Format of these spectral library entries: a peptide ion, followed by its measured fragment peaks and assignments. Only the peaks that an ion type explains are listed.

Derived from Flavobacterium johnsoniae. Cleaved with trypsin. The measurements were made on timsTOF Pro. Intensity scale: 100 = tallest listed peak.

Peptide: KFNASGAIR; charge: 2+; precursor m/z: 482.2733
258.156 3 (b2-H2O);
271.172 2 (y2-NH3);
276.170 3 (b2);
288.206 3 (y2);
359.238 3 (y3);
373.187 6 (b3-NH3);
390.209 2 (b3);
399.238 2 (y4-NH3);
409.709 2 (y8-NH3^2);
461.249 4 (b4);
473.260 2 (parent-H2O^2);
503.293 18 (y5);
574.329 31 (y6);
670.371 2 (y7-H2O);
671.349 6 (y7-NH3);
688.373 100 (y7);
789.418 7 (b8);
817.429 3 (y8-H2O);
818.416 6 (y8-NH3);
835.440 76 (y8)
Match probability: 99%

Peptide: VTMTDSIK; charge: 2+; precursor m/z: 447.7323
260.196 14 (y2);
462.260 18 (y4);
530.228 23 (b5-H2O);
548.240 9 (b5);
676.326 10 (y6-H2O);
694.340 95 (y6);
795.391 100 (y7)
Match probability: 95%

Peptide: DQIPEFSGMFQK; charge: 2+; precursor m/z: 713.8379
244.092 27 (b2);
339.160 2 (b3-H2O);
357.179 5 (b3);
422.240 8 (y3);
535.752 33 (y9^2);
592.298 6 (y10^2);
593.273 3 (y5-NH3);
697.326 5 (y6);
844.400 6 (y7);
973.439 2 (y8);
1053.481 2 (y9-NH3);
1070.496 100 (y9)
Match probability: 99%

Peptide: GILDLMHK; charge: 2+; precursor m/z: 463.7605
266.160 11 (y2-H2O);
284.172 13 (y2);
342.200 8 (int(ILD));
378.700 4 (y6^2);
382.190 4 (int(LMH));
399.225 4 (b4);
415.216 15 (y3);
528.294 29 (y4);
625.314 5 (y5-H2O);
626.294 6 (y5-NH3);
643.322 70 (y5);
738.393 9 (y6-H2O);
739.393 13 (y6-NH3);
756.406 100 (y6)
Match probability: 99%